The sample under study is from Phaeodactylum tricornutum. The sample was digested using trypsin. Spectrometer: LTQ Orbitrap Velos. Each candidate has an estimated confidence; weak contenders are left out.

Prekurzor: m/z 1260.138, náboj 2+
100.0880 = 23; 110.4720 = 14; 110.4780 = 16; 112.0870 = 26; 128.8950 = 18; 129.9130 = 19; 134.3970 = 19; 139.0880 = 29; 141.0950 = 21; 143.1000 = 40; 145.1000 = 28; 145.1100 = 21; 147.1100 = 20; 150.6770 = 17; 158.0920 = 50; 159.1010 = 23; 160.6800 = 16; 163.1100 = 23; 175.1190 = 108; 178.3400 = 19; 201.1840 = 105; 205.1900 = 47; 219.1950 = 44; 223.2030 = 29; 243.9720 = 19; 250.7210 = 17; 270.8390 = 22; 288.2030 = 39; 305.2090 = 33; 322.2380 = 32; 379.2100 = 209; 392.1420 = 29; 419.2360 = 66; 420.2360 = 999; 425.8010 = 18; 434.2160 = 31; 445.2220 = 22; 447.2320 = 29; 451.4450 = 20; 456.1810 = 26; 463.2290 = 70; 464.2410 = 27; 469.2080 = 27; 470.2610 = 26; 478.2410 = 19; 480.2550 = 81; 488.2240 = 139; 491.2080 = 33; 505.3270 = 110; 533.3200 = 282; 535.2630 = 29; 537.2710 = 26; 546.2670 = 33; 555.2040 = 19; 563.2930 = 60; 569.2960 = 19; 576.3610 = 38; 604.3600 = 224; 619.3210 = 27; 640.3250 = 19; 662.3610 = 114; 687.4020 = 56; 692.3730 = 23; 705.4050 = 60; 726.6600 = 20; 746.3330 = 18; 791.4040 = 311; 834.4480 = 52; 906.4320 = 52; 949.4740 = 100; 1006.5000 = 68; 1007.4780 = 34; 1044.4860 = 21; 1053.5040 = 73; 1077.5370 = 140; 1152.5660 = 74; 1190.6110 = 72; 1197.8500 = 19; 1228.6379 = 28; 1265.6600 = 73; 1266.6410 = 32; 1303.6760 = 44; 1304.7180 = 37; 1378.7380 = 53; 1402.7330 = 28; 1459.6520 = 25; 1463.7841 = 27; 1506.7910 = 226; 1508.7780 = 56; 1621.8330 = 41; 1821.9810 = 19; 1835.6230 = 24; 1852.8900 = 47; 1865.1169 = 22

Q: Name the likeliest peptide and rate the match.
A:
1) [iTRAQ8plex]-DLATEN[Deamidated]GALLVFDEVM[Oxidation]TGFR (confident, 99%)

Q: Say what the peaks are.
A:
112.09 imm(R-NH3)
158.09 y1-NH3
175.12 y1
305.21 cleaved tag
379.21 y3
392.14 int FDE
420.24 b1
463.23 y4-NH3
480.26 y4
505.33 a2
533.32 b2
563.29 y5-CH4SO
576.36 a3
604.36 b3
662.36 y6-CH4SO
687.40 b4-H2O
705.41 b4
791.40 y7-CH4SO
834.45 b5
906.43 y8-CH4SO
949.47 b6
1006.50 b7
1077.54 b8
1152.57 y10-CH4SO
1190.61 b9
1378.74 y12-CH4SO
1506.79 y14-CH4SO